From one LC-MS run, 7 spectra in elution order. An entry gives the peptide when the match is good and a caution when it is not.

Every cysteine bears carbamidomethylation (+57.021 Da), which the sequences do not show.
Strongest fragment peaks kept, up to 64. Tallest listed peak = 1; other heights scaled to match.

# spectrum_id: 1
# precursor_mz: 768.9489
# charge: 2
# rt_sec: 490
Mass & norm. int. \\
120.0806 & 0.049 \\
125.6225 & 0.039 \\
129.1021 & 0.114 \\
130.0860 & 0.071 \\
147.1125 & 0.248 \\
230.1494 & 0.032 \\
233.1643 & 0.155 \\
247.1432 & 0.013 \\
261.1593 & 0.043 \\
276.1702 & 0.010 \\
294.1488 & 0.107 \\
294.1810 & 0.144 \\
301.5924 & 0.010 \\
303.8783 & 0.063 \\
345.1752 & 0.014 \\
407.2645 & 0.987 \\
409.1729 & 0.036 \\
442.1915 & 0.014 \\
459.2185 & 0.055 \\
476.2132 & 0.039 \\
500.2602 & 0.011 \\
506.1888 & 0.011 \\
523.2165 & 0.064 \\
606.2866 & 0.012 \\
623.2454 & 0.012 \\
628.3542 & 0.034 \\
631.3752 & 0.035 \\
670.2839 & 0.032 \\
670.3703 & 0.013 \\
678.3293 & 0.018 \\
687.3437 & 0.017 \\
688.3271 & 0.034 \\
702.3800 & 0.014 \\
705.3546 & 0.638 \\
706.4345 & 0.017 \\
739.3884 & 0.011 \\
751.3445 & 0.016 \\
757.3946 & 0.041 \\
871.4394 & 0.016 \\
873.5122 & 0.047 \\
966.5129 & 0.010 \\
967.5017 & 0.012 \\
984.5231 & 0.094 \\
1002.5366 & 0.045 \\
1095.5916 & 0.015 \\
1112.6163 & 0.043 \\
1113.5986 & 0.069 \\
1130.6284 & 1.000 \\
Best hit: unidentified

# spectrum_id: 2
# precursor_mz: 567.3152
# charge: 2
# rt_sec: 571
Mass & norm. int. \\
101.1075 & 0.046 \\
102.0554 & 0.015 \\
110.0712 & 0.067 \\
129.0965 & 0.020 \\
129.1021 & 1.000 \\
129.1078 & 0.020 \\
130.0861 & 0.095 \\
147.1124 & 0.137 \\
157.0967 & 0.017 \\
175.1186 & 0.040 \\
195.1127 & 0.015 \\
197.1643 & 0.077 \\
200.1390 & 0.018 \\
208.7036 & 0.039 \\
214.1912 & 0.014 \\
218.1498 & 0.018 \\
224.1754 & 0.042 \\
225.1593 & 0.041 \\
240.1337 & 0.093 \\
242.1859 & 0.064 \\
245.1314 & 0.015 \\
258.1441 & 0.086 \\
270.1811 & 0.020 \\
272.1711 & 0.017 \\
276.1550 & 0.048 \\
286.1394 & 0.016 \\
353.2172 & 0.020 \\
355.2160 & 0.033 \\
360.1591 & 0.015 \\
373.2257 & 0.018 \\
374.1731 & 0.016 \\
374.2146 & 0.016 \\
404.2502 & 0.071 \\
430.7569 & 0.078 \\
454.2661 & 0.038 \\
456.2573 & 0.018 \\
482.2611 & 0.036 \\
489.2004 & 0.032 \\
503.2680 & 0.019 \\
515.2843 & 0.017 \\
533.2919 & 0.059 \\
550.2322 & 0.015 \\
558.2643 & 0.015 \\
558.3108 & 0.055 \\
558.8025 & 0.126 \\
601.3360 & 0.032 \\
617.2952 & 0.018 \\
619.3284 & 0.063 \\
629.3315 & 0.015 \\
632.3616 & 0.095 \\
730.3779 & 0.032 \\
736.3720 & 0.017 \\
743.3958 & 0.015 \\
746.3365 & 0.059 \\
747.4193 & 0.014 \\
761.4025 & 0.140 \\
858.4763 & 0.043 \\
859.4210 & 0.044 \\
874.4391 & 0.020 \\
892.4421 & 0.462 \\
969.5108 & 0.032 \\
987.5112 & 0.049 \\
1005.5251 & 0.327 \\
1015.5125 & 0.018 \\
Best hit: KLMEVEKEK (prob. 99%)
Protein's organism: Homo sapiens
Annotation: 147.1124 y1; 276.1550 y2; 404.2502 y3; 533.2919 y4; 632.3616 y5; 761.4025 y6; 892.4421 y7; 1005.5251 y8; 503.2680 y8^2; 242.1859 b2; 373.2257 b3; 601.3360 b5; 730.3779 b6; 858.4763 b7; 987.5112 b8; 129.1021 y1-18; 130.0861 y1-17; 258.1441 y2-18; 515.2843 y4-18; 743.3958 y6-18; 874.4391 y7-18; 224.1754 b2-18; 225.1593 b2-17; 355.2160 b3-18; 969.5108 b8-18; 101.1075 a1; 214.1912 a2; 558.3108 precursor-18^2; 558.8025 precursor-17^2; 245.1314 internal LM; 360.1591 internal MEV; 374.1731 internal LME; 489.2004 internal MEVE; 102.0554 Imm-E

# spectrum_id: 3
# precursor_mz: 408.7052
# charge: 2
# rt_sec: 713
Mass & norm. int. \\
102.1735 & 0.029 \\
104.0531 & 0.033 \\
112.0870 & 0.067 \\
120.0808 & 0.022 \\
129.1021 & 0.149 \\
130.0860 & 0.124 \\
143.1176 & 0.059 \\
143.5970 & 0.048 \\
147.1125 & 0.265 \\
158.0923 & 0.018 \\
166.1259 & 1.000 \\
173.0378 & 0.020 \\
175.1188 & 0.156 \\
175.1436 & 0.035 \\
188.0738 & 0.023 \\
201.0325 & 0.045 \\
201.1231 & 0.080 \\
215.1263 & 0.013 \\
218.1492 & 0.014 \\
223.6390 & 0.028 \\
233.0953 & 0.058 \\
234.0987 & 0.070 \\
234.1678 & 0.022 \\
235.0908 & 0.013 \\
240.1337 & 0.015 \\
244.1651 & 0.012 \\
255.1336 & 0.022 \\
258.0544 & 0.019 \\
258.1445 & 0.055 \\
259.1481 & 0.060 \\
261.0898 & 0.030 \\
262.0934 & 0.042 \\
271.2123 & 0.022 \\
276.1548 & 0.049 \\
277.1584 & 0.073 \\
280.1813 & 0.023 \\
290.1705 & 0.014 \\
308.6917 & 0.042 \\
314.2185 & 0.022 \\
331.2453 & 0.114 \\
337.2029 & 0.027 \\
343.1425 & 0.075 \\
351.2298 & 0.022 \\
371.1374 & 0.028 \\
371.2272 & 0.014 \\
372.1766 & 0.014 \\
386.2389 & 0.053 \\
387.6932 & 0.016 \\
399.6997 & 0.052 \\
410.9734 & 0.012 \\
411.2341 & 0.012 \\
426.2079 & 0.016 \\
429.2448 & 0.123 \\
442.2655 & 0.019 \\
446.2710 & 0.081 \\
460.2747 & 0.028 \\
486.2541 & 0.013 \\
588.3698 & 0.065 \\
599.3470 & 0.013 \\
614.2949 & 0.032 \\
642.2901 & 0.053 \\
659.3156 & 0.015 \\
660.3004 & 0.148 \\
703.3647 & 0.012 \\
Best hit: unassigned

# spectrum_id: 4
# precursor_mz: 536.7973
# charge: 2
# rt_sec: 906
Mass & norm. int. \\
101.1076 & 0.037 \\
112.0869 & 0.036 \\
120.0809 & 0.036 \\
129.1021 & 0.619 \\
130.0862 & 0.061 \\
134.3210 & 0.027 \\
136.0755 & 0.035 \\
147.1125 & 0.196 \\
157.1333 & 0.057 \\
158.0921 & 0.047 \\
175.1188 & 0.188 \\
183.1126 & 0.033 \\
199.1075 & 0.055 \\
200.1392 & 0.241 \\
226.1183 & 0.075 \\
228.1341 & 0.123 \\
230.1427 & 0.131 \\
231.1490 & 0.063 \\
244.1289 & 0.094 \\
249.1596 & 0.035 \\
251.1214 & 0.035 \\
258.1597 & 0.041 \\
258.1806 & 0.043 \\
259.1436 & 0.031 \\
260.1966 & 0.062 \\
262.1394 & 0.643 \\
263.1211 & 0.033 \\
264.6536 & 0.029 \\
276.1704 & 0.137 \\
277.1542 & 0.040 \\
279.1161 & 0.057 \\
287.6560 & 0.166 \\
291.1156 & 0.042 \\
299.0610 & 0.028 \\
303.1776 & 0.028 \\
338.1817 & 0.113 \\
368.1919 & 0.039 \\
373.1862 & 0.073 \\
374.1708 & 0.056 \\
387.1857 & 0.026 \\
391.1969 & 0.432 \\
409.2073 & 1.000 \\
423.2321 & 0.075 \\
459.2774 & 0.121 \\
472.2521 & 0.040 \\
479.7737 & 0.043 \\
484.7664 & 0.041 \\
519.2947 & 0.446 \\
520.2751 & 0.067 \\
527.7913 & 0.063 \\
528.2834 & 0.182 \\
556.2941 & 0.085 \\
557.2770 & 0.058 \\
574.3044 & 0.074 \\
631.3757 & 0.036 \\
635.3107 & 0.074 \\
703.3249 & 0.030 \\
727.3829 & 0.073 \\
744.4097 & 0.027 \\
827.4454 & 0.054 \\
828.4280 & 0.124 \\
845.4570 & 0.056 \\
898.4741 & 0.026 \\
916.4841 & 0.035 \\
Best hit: no peptide assigned

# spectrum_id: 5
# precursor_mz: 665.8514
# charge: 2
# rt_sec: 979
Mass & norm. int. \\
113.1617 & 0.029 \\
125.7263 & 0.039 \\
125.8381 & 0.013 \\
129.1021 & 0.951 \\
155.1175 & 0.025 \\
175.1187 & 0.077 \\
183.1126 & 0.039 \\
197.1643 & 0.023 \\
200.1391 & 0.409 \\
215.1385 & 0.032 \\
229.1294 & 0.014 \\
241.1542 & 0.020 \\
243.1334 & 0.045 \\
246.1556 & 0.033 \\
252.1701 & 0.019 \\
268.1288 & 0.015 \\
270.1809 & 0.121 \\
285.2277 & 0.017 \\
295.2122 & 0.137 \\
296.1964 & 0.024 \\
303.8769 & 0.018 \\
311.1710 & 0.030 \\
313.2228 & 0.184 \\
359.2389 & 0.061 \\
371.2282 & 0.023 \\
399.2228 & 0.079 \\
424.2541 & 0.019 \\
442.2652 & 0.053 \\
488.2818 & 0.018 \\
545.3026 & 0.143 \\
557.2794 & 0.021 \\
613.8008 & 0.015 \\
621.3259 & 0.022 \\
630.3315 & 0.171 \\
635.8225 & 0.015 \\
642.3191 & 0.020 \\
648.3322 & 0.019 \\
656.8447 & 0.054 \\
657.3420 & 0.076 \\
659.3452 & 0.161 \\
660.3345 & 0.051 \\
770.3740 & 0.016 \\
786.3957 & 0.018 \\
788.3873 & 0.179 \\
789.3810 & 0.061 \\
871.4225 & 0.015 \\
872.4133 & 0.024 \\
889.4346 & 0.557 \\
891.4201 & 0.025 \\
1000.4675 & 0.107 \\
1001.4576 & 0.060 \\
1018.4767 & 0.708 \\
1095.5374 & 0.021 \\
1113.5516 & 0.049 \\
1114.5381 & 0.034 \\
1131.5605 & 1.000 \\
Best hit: AKLEDKVEDGAR (prob. 75%) / anything else (prob. 25%)
Annotation: 175.1187 y1; 246.1556 y2; 889.4346 y8; 1018.4767 y9; 1131.5605 y10; 630.3315 y11^2; 200.1391 b2; 313.2228 b3; 442.2652 b4; 229.1294 y2-17; 871.4225 y8-18; 872.4133 y8-17; 1000.4675 y9-18; 1001.4576 y9-17; 1113.5516 y10-18; 1114.5381 y10-17; 557.2794 y10-18^2; 621.3259 y11-18^2; 183.1126 b2-17; 295.2122 b3-18; 296.1964 b3-17; 424.2541 b4-18; 285.2277 a3; 656.8447 precursor-18^2; 657.3420 precursor-17^2; 215.1385 internal LE-28; 243.1334 internal LE; 371.2282 internal KLE

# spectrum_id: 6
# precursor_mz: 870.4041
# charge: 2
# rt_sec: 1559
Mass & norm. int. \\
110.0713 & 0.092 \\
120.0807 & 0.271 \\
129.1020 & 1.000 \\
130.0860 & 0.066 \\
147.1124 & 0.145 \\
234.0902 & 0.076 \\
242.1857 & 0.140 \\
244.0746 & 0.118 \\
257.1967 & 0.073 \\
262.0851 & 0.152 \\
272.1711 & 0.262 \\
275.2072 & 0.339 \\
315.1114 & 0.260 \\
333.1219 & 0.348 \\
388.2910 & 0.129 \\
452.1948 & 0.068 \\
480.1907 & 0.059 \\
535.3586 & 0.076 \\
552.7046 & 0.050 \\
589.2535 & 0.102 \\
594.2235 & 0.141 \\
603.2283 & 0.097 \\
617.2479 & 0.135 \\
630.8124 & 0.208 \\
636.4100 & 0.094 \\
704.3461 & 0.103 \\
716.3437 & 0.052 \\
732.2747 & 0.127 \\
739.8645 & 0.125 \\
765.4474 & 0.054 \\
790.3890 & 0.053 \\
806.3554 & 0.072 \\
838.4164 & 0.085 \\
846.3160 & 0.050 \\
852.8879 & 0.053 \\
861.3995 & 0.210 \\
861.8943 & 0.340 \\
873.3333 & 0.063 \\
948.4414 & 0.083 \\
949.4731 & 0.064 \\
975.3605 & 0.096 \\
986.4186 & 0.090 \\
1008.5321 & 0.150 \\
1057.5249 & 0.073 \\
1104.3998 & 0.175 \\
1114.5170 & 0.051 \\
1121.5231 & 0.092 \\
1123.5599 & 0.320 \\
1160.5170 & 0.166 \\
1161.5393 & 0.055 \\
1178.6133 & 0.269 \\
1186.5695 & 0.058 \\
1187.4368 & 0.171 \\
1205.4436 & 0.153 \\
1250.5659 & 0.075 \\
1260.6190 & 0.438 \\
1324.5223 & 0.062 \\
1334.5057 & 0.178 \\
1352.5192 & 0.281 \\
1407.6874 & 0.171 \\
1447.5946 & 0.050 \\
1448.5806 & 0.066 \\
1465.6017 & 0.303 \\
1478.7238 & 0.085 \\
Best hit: no peptide assigned

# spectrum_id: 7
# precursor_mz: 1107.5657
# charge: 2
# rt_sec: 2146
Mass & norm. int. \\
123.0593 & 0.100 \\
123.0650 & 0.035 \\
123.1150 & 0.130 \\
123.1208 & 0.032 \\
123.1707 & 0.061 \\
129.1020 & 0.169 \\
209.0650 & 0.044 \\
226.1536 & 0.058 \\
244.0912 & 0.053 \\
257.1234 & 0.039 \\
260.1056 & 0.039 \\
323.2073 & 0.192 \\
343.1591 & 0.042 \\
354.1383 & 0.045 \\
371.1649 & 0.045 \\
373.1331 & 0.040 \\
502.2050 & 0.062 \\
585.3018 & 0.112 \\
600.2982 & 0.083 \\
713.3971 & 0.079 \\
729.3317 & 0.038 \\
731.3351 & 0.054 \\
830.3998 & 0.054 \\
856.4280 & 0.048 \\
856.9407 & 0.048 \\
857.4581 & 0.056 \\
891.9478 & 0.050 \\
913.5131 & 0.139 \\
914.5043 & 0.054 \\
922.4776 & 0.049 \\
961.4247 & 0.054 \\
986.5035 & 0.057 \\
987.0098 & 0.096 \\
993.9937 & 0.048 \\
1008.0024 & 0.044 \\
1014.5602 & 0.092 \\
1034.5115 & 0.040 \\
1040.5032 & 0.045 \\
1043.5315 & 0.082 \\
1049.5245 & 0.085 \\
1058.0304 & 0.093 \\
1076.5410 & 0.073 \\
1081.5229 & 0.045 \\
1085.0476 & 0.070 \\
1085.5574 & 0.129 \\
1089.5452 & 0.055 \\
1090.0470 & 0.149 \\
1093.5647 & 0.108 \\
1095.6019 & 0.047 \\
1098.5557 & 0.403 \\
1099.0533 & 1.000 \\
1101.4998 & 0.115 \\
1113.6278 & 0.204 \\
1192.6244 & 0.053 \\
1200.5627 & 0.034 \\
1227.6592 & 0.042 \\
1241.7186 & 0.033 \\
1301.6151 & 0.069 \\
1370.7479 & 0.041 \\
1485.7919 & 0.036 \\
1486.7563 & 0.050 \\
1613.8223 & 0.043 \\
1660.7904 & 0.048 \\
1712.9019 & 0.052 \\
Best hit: unassigned

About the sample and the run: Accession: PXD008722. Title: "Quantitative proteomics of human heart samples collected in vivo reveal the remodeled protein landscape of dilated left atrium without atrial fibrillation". The origin of the sample is Homo sapiens. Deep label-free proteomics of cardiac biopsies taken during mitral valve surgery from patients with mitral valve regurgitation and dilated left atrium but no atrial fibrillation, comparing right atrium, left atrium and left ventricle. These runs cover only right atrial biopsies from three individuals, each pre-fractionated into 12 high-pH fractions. Conditions of this sample: material: right atrium biopsy; clinical group: mitral valve regurgitation; fraction: 2. Enzyme used for proteolysis: trypsin. Mass spectrometer: Q Exactive. Fragmentation method: HCD.